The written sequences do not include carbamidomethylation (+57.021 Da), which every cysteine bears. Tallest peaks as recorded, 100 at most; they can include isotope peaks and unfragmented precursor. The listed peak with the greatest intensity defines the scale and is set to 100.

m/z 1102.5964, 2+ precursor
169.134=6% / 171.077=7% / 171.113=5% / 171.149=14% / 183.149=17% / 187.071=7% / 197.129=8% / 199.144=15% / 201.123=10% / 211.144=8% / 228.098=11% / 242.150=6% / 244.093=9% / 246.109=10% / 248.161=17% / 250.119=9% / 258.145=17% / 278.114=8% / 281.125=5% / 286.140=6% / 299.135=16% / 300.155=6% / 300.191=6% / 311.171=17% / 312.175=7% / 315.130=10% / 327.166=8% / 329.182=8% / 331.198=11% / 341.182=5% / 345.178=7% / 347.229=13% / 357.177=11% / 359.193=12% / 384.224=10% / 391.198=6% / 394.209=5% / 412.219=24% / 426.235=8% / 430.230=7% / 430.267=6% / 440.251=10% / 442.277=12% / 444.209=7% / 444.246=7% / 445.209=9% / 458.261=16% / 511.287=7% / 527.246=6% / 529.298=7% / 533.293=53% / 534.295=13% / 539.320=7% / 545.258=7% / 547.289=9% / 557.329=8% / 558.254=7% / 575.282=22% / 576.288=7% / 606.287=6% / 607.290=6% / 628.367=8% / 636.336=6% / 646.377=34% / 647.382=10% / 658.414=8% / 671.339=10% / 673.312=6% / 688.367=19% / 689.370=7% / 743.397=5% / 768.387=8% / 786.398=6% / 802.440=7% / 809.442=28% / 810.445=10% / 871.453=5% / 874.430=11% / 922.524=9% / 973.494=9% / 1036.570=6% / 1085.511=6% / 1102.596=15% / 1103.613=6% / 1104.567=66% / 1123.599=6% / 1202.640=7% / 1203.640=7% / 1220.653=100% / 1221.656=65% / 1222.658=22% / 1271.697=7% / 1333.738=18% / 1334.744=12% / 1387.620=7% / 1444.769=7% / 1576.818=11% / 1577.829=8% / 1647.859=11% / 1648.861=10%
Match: VVTSGLADQLPSNLYIGEVTK
Confidence: high, 99%
Alternatives: none close
PTMs: none | Molecular formula: C98H162N24O33 | Theoretical neutral mass: 2203.1736 Da | Matched intensity: 65% | Residues the ladder does not order: S4-G5, G17-E18, T20-K21
Ions assigned: y11 (1220.653), y11 M+1 (1221.656), y5 (533.293), y6 (646.377), y7 (809.442), int. LPSN (412.219), int. PSNLY (575.282), y11 M+2 (1222.658), int. PSNLYI (688.367), y12 (1333.738), y2 (248.161), int. SGL (258.145), int. PSN (299.135), y4-18 (458.261), b2 (199.144), precursor^2+ (1102.596), a2 (171.149), y3 (347.229), y5 M+1 (534.295), y12 M+1 (1334.744), int. TSGL (359.193), y14 (1576.818), int. DQL (357.177), y15 (1647.859), int. TSG-18 (228.098), y7 M+1 (810.445), int. ADQ (315.130), y6 M+1 (647.382), y15 M+1 (1648.861), int. TSG (246.109), y8 (922.524), b7 (628.367), b5-18 (426.235), y14 M+1 (1577.829), int. SGLA (329.182), b6 (557.329), y13-17 (1444.769), b5 (444.246), int. PSNLYI M+1 (689.370), y11-18 M+1 (1203.640), y11-18 (1202.640), b6-18 (539.320), int. VTSG (345.178), int. PSNLY M+1 (576.288), b3 (300.191), int. GEV (286.140), y10 (1123.599), y9 (1036.570), int. GLA (242.150), int. NLY (391.198), int. LAD (300.155), b8 (743.397), b9 (871.453), int. PSN-18 (281.125)

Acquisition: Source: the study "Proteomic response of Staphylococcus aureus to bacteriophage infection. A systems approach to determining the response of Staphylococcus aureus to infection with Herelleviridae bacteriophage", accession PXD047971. Organism: Staphylococcus aureus. Cells were lysed with lysostaphin and deoxycholate, reduced with TCEP, alkylated with chloroacetamide, precipitated with chloroform-methanol, digested with trypsin and desalted on C18. Analysis was by nanoLC reversed-phase C18 on a Q Exactive HF-X with nano-ESI. The peptides result from digestion with trypsin.